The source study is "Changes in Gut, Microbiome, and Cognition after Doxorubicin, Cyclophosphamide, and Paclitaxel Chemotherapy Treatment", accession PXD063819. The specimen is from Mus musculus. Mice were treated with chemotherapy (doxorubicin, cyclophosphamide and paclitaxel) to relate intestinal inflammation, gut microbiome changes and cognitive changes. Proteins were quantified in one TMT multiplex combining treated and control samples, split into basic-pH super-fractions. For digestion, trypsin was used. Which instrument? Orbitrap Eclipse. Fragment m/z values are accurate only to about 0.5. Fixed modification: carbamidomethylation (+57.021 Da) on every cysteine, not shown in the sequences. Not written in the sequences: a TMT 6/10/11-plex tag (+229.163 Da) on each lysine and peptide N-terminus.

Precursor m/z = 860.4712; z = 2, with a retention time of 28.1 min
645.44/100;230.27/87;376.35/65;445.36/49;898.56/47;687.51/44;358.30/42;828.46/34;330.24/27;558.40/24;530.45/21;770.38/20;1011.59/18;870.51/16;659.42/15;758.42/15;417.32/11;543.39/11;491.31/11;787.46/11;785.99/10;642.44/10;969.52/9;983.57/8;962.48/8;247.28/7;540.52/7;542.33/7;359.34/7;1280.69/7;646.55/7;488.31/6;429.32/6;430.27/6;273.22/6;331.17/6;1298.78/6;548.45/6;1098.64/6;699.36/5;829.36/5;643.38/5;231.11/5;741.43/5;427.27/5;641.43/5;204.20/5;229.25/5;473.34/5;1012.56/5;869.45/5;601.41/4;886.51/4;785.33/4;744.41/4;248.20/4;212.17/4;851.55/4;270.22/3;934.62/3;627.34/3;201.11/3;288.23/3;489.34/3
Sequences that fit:
1. QSIEM(ox)QLPGDK	very high, 99%
Error: -0.0 ppm; Matched intensity: 53%; Taxon: Mus musculus; Observed mass: 1718.928 Da; Residues the ladder does not order: none
What each peak is: [(376.35, "y1"), (491.31, "y2"), (548.45, "y3"), (645.44, "y4"), (758.42, "y5"), (886.51, "y6"), (358.30, "b1"), (445.36, "b2"), (558.40, "b3"), (687.51, "b4"), (962.48, "b6"), (473.34, "y2-H2O"), (627.34, "y4-H2O"), (741.43, "y5-NH3"), (869.45, "y6-NH3"), (427.27, "b2-H2O"), (540.52, "b3-H2O"), (330.24, "a1"), (417.32, "a2"), (530.45, "a3"), (659.42, "a4"), (934.62, "a6"), (851.55, "p-H2O 2+"), (646.55, "y4 iso1")]